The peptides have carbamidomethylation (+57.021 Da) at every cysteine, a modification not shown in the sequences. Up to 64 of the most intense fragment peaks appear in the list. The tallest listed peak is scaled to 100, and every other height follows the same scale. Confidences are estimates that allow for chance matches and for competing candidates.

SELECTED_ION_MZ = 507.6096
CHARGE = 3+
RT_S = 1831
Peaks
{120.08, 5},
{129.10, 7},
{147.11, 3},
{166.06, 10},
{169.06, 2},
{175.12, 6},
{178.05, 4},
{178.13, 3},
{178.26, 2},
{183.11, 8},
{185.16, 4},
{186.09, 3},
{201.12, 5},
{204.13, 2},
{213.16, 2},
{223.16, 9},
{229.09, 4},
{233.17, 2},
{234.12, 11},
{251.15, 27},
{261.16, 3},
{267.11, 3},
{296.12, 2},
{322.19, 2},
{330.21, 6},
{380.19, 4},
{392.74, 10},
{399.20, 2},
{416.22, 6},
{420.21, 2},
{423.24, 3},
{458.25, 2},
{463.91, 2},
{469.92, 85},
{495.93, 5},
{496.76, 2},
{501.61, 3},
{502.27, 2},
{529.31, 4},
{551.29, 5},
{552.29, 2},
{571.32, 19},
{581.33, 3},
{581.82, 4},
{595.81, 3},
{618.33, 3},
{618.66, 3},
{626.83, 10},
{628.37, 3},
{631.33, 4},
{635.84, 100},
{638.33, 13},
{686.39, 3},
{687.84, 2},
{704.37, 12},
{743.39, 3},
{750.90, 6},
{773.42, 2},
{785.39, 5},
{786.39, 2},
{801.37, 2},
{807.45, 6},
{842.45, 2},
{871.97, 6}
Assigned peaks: 175.12 is y1; 416.22 is y4; 529.31 is y5; 392.74 is y7^2+; 571.32 is y10^2+; 635.84 is y11^2+; 704.37 is y12^2+; 469.92 is y12^3+; 251.15 is b2; 380.19 is b3; 496.76 is b8^2+; 399.20 is y4-NH3; 626.83 is y11-H2O^2+; 223.16 is a2; 501.61 is precursor-H2O^3+; 185.16 is int(VI-CO); 213.16 is int(VI); 267.11 is int(HE)
Sequence: LHEEIDRVIGPSR (confidence 99%)
Modifications: none | Calculated mass: 1519.8107 Da | Precursor error: -2.4 ppm | Intensity explained: 63% | Bond coverage: 7 of 12 | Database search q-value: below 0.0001 | Measured neutral mass: 1519.807 Da | Order not shown by the fragments: E4-D6, R7-V8, G10-S12
Looks chimeric with: GGNFSQTFR (2+, m/z 507.24): 229.09 is b3; 322.19 is y2; 423.24 is y3; 551.29 is y4; 638.33 is y5; 785.39 is y6

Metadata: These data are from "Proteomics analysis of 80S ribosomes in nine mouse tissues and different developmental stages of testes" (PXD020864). Organism(s): Mus musculus. 80S monosomes isolated; proteins extracted in urea buffer, trypsin digested, desalted on tC18 Sep-Pak; nanoLC (Easy-nLC 1200, PepMap C18 trap and 25 cm analytical column) coupled to Orbitrap Fusion Lumos. Conditions of this sample: material: liver; time: adult; extract: 80S ribosome (monosome) proteins. Digested with trypsin. Data were collected with HCD fragmentation on Orbitrap Fusion Lumos.